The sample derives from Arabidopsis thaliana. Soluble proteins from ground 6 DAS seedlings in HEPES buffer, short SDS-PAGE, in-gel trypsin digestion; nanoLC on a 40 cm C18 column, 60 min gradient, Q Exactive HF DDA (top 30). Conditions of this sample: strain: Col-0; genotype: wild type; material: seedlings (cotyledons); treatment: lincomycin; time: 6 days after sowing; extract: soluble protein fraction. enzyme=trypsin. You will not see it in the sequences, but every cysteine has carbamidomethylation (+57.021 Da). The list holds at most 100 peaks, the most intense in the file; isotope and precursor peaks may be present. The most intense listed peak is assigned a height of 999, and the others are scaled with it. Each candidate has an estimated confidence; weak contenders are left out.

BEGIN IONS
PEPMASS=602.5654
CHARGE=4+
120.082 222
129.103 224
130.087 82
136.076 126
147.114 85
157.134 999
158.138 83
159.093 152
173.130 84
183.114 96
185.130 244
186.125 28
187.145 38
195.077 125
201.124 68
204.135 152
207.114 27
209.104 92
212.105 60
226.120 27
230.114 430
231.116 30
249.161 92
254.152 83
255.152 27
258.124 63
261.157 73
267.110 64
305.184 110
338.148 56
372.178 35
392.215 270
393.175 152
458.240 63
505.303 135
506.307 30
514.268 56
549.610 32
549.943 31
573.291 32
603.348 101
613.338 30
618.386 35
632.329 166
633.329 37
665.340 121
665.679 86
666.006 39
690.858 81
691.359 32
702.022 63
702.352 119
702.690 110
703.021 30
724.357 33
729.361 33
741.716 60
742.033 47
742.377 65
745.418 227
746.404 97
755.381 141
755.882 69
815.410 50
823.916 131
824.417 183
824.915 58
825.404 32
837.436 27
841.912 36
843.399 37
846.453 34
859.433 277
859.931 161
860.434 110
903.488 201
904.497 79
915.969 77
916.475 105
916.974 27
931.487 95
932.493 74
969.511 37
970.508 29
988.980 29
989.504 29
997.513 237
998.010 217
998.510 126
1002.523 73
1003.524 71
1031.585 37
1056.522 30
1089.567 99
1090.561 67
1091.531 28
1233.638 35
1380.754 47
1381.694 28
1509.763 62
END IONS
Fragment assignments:
120.082 imm F
129.103 y(1)-H2O
130.087 y(1)-NH3
136.076 imm Y
147.114 y(1)
157.134 a(2)
158.138 a(2) isotope
173.130 internal LS-CO
183.114 internal LS-H2O
185.130 b(2)
186.125 y(2)-H2O
201.124 internal LS
204.135 y(2)
209.104 internal AH
212.105 internal TQ-H2O
230.114 internal TQ
231.116 internal TQ isotope
267.110 internal HE
305.184 y(3)
338.148 internal AHE
392.215 y(4)
505.303 y(5)
506.307 y(5) isotope
514.268 b(9)^2+
549.610 y(15)^3+
549.943 y(15)^3+ isotope
573.291 y(16)^3+
618.386 y(6)
665.340 y(18)^3+
665.679 y(18)^3+ isotope
690.858 y(13)^2+
691.359 y(13)^2+ isotope
741.716 y(20)^3+
755.381 y(14)^2+
755.882 y(14)^2+ isotope
815.410 y(15)-NH3^2+
823.916 y(15)^2+
824.417 y(15)^2+ isotope
824.915 y(15)^2+ 2nd isotope
846.453 y(8)
859.433 y(16)^2+
859.931 y(16)^2+ isotope
860.434 y(16)^2+ 2nd isotope
903.488 y(9)
904.497 y(9) isotope
915.969 y(17)^2+
916.475 y(17)^2+ isotope
916.974 y(17)^2+ 2nd isotope
988.980 y(18)-NH3^2+
997.513 y(18)^2+
998.010 y(18)^2+ isotope
998.510 y(18)^2+ 2nd isotope
1031.585 y(10)
1233.638 y(12)
1509.763 y(14)
Sequences that fit:
1) AITQYIAHEFSDKGNNLLSTGK (very high)
PTMs: none
Calculated monoisotopic mass: 2406.2179 Da
Precursor error: +6.0 ppm
Explained intensity: 69%
Protein's organism: Arabidopsis thaliana